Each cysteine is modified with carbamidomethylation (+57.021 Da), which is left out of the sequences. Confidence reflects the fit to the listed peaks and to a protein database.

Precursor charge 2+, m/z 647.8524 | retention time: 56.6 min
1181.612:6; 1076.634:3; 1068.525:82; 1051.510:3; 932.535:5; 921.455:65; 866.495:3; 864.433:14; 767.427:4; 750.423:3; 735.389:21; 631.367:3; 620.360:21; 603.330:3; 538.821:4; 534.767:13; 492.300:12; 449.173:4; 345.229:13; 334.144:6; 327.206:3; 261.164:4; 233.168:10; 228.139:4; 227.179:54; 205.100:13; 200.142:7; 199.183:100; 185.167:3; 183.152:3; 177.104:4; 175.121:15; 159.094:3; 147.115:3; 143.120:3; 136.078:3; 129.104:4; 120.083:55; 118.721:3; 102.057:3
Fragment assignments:
102.06: imm(E)
120.08: imm(F)
175.12: y(1)
177.10: internal FG-CO
199.18: a(2)
205.10: internal FG
227.18: b(2)
233.17: internal LF-CO
261.16: internal LF
334.14: internal FGE
345.23: y(3)
449.17: internal FGED
492.30: y(4)
534.77: y(9)++
603.33: y(5)-NH3
620.36: y(5)
735.39: y(6)
864.43: y(7)
921.46: y(8)
1068.53: y(9)
1181.61: y(10)
Call: LLFGEDQFGLR (very high, 99%)
Chemical formula: C60H91N15O17; Intensity explained: 89%; Bond coverage: 9 of 10; Protein: Peptidase U32 (yrrN, A0A1D2L7X8); Position in protein: 25-35; Protein's organism: Brochothrix thermosphacta

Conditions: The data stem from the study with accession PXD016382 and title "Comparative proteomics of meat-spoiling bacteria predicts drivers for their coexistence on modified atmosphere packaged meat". The protease used was trypsin. These are HCD spectra acquired on Q Exactive HF-X.